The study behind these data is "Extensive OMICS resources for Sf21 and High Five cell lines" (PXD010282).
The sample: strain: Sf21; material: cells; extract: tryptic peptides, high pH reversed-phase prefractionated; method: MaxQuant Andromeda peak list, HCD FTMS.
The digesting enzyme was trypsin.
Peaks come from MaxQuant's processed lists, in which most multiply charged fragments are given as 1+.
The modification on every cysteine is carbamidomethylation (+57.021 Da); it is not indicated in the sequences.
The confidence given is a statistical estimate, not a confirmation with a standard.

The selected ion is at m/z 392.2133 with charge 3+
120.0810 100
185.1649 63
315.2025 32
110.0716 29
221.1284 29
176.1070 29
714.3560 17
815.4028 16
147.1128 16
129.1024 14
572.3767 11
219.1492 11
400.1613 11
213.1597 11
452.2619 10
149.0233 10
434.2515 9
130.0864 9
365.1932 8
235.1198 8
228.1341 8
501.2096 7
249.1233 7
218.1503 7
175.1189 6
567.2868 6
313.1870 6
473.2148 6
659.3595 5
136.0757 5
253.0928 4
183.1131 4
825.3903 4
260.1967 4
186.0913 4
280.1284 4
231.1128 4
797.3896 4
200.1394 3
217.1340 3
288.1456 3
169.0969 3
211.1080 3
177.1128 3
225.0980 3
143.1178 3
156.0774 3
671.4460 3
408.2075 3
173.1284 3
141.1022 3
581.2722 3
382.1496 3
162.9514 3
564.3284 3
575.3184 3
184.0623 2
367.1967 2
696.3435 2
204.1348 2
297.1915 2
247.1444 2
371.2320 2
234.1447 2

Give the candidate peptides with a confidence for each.
LVFTFDHPAK (99%)

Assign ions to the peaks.
110.07 -> immonium H | 120.08 -> immonium F | 129.10 -> y1-H2O+ | 130.09 -> y1-NH3+ | 141.10 -> internal-PA-CO | 147.11 -> y1+ | 169.10 -> internal-PA | 185.16 -> a2+ | 200.14 -> y2-H2O+ | 213.16 -> b2+ | 218.15 -> y2+ | 219.15 -> internal-VF-CO | 221.13 -> internal-FT-CO | 225.10 -> internal-DH-CO | 231.11 -> internal-FT-H2O | 235.12 -> internal-HP | 247.14 -> internal-VF | 249.12 -> internal-FT | 253.09 -> internal-DH | 297.19 -> y3-H2O+ | 315.20 -> y3+ | 400.16 -> internal-FDH | 408.21 -> y7++ | 434.25 -> y4-H2O+ | 452.26 -> y4+ | 501.21 -> internal-TFDH | 567.29 -> y5+ | 696.34 -> y6-H2O+ | 714.36 -> y6+ | 797.39 -> y7-H2O+ | 815.40 -> y7+

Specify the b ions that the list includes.
b2.

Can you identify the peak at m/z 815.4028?
m/z 815.4028 = y7+; the last 7 residues (TFDHPAK), charge 1+.

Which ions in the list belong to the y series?
y1, y2, y3, y4, y5, y6 and y7.